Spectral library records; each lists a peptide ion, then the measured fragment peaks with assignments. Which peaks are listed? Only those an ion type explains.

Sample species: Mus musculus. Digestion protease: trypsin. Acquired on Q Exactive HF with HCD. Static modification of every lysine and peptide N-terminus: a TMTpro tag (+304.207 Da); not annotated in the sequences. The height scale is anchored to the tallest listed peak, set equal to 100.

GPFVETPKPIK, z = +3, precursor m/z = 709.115
> {"mz": 305.215, "int": 32} = intact tag
> {"mz": 362.236, "int": 34} = b(1)
> {"mz": 451.321, "int": 52} = y(1)
> {"mz": 578.364, "int": 15} = a(3)
> {"mz": 595.912, "int": 29} = y(5)^2+
> {"mz": 606.359, "int": 35} = b(3)
> {"mz": 646.436, "int": 10} = y(6)^2+
> {"mz": 661.459, "int": 100} = y(3)
> {"mz": 677.433, "int": 12} = a(4)
> {"mz": 705.429, "int": 30} = b(4)
> {"mz": 732.942, "int": 24} = b(8)^2+
> {"mz": 935.520, "int": 34} = b(6)
> {"mz": 1190.816, "int": 18} = y(5)
Probability correct: 0.99

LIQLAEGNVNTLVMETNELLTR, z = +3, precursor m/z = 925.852
> {"mz": 102.056, "int": 7} = imm E
> {"mz": 172.072, "int": 4} = GN internal
> {"mz": 175.119, "int": 18} = y(1)
> {"mz": 198.088, "int": 8} = NT-H2O internal
> {"mz": 201.088, "int": 14} = AE internal
> {"mz": 214.119, "int": 4} = NV internal
> {"mz": 215.140, "int": 7} = TL internal
> {"mz": 216.098, "int": 16} = NT internal
> {"mz": 258.109, "int": 3} = AEG internal
> {"mz": 271.141, "int": 4} = GNV internal
> {"mz": 276.167, "int": 14} = y(2)
> {"mz": 283.104, "int": 9} = EGN-H2O internal
> {"mz": 301.115, "int": 8} = EGN internal
> {"mz": 305.215, "int": 4} = intact tag
> {"mz": 372.153, "int": 7} = AEGN internal
> {"mz": 389.252, "int": 14} = y(3)
> {"mz": 390.304, "int": 7} = a(1)
> {"mz": 400.184, "int": 3} = EGNV internal
> {"mz": 418.299, "int": 33} = b(1)
> {"mz": 502.337, "int": 18} = y(4)
> {"mz": 503.390, "int": 3} = a(2)
> {"mz": 531.384, "int": 39} = b(2)
> {"mz": 659.444, "int": 98} = b(3)
> {"mz": 728.395, "int": 3} = y(6)-NH3
> {"mz": 745.423, "int": 13} = y(6)
> {"mz": 772.528, "int": 59} = b(4)
> {"mz": 843.566, "int": 55} = b(5)
> {"mz": 846.469, "int": 32} = y(7)
> {"mz": 957.503, "int": 7} = y(8)-H2O
> {"mz": 972.610, "int": 27} = b(6)
> {"mz": 975.514, "int": 36} = y(8)
> {"mz": 1029.630, "int": 16} = b(7)
> {"mz": 1106.555, "int": 100} = y(9)
> {"mz": 1143.676, "int": 27} = b(8)
> {"mz": 1205.624, "int": 74} = y(10)
> {"mz": 1242.742, "int": 12} = b(9)
> {"mz": 1318.711, "int": 24} = y(11)
> {"mz": 1419.752, "int": 12} = y(12)
> {"mz": 1516.775, "int": 8} = y(13)-NH3
> {"mz": 1533.796, "int": 20} = y(13)
> {"mz": 1534.802, "int": 26} = y(13) 13C
Probability correct: 0.99

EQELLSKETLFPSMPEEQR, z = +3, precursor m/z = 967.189
> {"mz": 175.119, "int": 20} = y(1)
> {"mz": 227.103, "int": 4} = PE internal
> {"mz": 286.151, "int": 4} = y(2)-NH3
> {"mz": 303.178, "int": 37} = y(2)
> {"mz": 305.214, "int": 8} = intact tag
> {"mz": 356.146, "int": 6} = PEE internal
> {"mz": 406.263, "int": 5} = a(1)
> {"mz": 432.221, "int": 16} = y(3)
> {"mz": 434.258, "int": 21} = b(1)
> {"mz": 562.318, "int": 11} = b(2)
> {"mz": 641.291, "int": 13} = y(5)-NH3
> {"mz": 658.318, "int": 36} = y(5)
> {"mz": 663.366, "int": 4} = a(3)
> {"mz": 691.361, "int": 28} = b(3)
> {"mz": 718.938, "int": 7} = b(7)^2+
> {"mz": 776.451, "int": 5} = a(4)
> {"mz": 783.459, "int": 13} = b(8)^2+
> {"mz": 783.960, "int": 15} = b(8)^2+ 13C
> {"mz": 789.359, "int": 7} = y(6)
> {"mz": 804.445, "int": 25} = b(4)
> {"mz": 824.978, "int": 4} = b(9)-H2O^2+
> {"mz": 825.479, "int": 7} = b(9)-H2O^2+ 13C
> {"mz": 833.983, "int": 19} = b(9)^2+
> {"mz": 876.391, "int": 9} = y(7)
> {"mz": 881.518, "int": 5} = b(10)-H2O^2+
> {"mz": 882.020, "int": 8} = b(10)-H2O^2+ 13C
> {"mz": 890.525, "int": 18} = b(10)^2+
> {"mz": 917.531, "int": 20} = b(5)
> {"mz": 956.418, "int": 5} = y(8)-NH3
> {"mz": 961.519, "int": 6} = p-NH3^3+
> {"mz": 964.059, "int": 13} = b(11)^2+
> {"mz": 964.561, "int": 21} = b(11)^2+ 13C
> {"mz": 973.444, "int": 100} = y(8)
> {"mz": 992.016, "int": 4} = y(14)^2+
> {"mz": 1004.562, "int": 7} = b(6)
> {"mz": 1120.512, "int": 33} = y(9)
> {"mz": 1233.595, "int": 11} = y(10)
> {"mz": 1334.637, "int": 14} = y(11)
> {"mz": 1335.646, "int": 16} = y(11) 13C
> {"mz": 1463.687, "int": 9} = y(12)
> {"mz": 1464.691, "int": 13} = y(12) 13C
Probability correct: 0.99

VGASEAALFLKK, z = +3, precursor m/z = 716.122
> {"mz": 102.056, "int": 11} = imm E
> {"mz": 120.081, "int": 39} = imm F
> {"mz": 216.099, "int": 12} = GAS internal
> {"mz": 305.214, "int": 31} = intact tag
> {"mz": 376.288, "int": 15} = a(1)
> {"mz": 404.284, "int": 45} = b(1)
> {"mz": 451.321, "int": 100} = y(1)
> {"mz": 461.305, "int": 12} = b(2)
> {"mz": 532.344, "int": 17} = b(3)
> {"mz": 572.393, "int": 10} = y(4)^2+
> {"mz": 619.375, "int": 10} = b(4)
> {"mz": 628.934, "int": 12} = y(5)^2+
> {"mz": 699.972, "int": 7} = y(7)^2+
> {"mz": 748.419, "int": 26} = b(5)
> {"mz": 764.487, "int": 16} = y(8)^2+
> {"mz": 819.457, "int": 31} = b(6)
> {"mz": 848.521, "int": 11} = b(11)^2+
> {"mz": 872.040, "int": 13} = y(11)^2+
> {"mz": 883.625, "int": 17} = y(2)
> {"mz": 890.493, "int": 45} = b(7)
> {"mz": 996.705, "int": 13} = y(3)
> {"mz": 1003.578, "int": 28} = b(8)
> {"mz": 1143.778, "int": 14} = y(4)
> {"mz": 1150.644, "int": 11} = b(9)
> {"mz": 1263.728, "int": 9} = b(10)
Probability correct: 0.99

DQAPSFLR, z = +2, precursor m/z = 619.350
> {"mz": 112.088, "int": 5} = imm R-NH3
> {"mz": 120.081, "int": 18} = imm F
> {"mz": 158.093, "int": 9} = y(1)-NH3
> {"mz": 167.082, "int": 4} = PS-H2O internal
> {"mz": 175.120, "int": 54} = y(1)
> {"mz": 185.093, "int": 7} = PS internal
> {"mz": 271.177, "int": 7} = y(2)-NH3
> {"mz": 288.204, "int": 11} = y(2)
> {"mz": 305.215, "int": 4} = intact tag
> {"mz": 314.151, "int": 9} = PSF-H2O internal
> {"mz": 332.161, "int": 11} = PSF internal
> {"mz": 418.246, "int": 6} = y(3)-NH3
> {"mz": 420.242, "int": 20} = b(1)
> {"mz": 435.273, "int": 4} = y(3)
> {"mz": 445.246, "int": 7} = PSFL internal
> {"mz": 520.307, "int": 3} = a(2)
> {"mz": 548.302, "int": 16} = b(2)
> {"mz": 591.344, "int": 5} = a(3)
> {"mz": 602.332, "int": 24} = y(5)-NH3
> {"mz": 673.370, "int": 5} = y(6)-NH3
> {"mz": 690.396, "int": 10} = y(6)
> {"mz": 785.415, "int": 8} = b(5)-H2O
> {"mz": 800.445, "int": 12} = y(7)-H2O
> {"mz": 801.426, "int": 12} = y(7)-NH3
> {"mz": 803.425, "int": 13} = b(5)
> {"mz": 818.455, "int": 100} = y(7)
> {"mz": 922.499, "int": 7} = a(6)
> {"mz": 932.481, "int": 2} = b(6)-H2O
> {"mz": 950.493, "int": 6} = b(6)
Probability correct: 0.98